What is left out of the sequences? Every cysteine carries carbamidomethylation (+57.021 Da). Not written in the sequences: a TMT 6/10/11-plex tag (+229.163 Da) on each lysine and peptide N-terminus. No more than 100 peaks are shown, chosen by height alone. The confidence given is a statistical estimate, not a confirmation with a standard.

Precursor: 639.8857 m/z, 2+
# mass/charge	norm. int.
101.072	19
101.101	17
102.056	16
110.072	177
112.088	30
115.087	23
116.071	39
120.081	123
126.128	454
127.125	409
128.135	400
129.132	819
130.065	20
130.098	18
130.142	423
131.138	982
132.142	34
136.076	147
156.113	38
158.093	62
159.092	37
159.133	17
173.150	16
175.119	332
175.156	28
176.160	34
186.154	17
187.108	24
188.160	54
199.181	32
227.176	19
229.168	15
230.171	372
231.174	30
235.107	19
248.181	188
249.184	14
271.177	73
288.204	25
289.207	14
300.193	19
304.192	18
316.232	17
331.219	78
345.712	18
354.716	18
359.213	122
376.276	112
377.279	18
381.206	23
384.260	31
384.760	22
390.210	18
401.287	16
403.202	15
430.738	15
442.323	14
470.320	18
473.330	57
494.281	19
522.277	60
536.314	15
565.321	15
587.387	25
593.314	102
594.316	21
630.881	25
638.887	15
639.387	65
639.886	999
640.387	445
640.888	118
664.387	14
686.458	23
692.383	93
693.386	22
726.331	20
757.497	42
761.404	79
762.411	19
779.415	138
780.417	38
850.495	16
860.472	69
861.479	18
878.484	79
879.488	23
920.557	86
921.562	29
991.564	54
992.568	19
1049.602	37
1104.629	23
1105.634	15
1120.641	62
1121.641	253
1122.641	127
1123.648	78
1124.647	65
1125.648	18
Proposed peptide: EYAVSVLLR
Match probability: 0.99
Elemental formula: C56[13C]4H100N13[15N]O16
Theoretical neutral mass: 1277.7546 Da
Bonds covered: 8 of 8
Source protein: Albumin (ALB, P02769)
Protein positions: 363-371
Protein's organism: Bos taurus
Specificity: one end was not made by the enzyme
Stretches of unproven order: none
Labelled peaks: 175.119: y1; 288.204: y2; 401.287: y3; 587.387: y5; 686.458: y6; 757.497: y7; 920.557: y8; 359.213: b1; 522.277: b2; 593.314: b3; 692.383: b4; 779.415: b5; 878.484: b6; 991.564: b7; 158.093: y1-NH3; 271.177: y2-NH3; 384.260: y3-NH3; 761.404: b5-H2O; 860.472: b6-H2O; 331.219: a1; 494.281: a2; 565.321: a3; 664.387: a4; 630.881: parent-H2O++; 639.886: parent++; 187.108: internal VS; 199.181: internal LL-CO; 227.176: internal LL; 235.107: internal YA; 300.193: internal SVL; 102.056: imm. E; 112.088: imm. R-NH3; 136.076: imm. Y; 230.171: intact tag; 126.128: reporter; 127.125: reporter; 128.135: reporter; 129.132: reporter; 130.142: reporter; 131.138: reporter; 132.142: reporter isotope; 231.174: intact tag isotope; 594.316: b3 isotope; 640.387: parent++ isotope; 640.888: parent++ 2nd isotope; 693.386: b4 isotope; 762.411: b5-H2O isotope; 780.417: b5 isotope; 861.479: b6-H2O isotope; 879.488: b6 isotope; 921.562: y8 isotope; 992.568: b7 isotope

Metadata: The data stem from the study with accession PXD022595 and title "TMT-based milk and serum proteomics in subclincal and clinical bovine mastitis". Sample source (organism): Bos taurus. Sample conditions: material: serum. Protease for the digest: trypsin. Instrument used: Q Exactive.